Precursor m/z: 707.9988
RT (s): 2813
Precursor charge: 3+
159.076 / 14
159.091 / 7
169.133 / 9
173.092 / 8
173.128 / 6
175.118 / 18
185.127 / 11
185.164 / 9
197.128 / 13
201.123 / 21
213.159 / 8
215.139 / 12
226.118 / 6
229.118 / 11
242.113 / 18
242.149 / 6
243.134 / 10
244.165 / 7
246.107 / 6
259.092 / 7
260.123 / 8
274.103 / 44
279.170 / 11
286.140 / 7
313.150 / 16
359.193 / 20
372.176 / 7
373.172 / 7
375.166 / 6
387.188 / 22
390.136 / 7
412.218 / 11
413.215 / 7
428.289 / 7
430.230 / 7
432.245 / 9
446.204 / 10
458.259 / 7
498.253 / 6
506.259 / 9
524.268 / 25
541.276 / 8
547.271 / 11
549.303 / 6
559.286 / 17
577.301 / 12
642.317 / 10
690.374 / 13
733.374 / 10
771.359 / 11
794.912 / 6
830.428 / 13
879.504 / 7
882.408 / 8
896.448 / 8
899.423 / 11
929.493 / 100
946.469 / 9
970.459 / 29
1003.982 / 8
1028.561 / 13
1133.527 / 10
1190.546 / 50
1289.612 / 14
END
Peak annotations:
- 413.215: y3 +HEK
- 541.276: y4 +Q
- 642.317: y5 +T
- 771.359: y6 +E
- 899.423: y7 +Q
- 970.459: y8 +A
- 1133.527: y9 +Y
- 1190.546: y10 +G
- 1289.612: y11 +V
- 159.076: b2 +SA
- 260.123: b3 +T
- 882.408: y7-NH3
- 242.113: b3-H2O
- 313.150: b4-H2O
- 372.176: int. IEE
- 390.136: int. EEM
Proposed sequence: SATAIEEMVGYAQETQHEK
Match probability: 0.99
PTMs: none
Theoretical neutral mass: 2120.9684 Da
Intensity explained: 27%
Backbone bonds with an ion: 11 of 18
Neutral mass: 2120.975 Da
Order taken from the database: S1-A2, A4-M8, H17-K19

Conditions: The protease here was trypsin. The mass spectrometer used for acquisition was Orbitrap Fusion Lumos.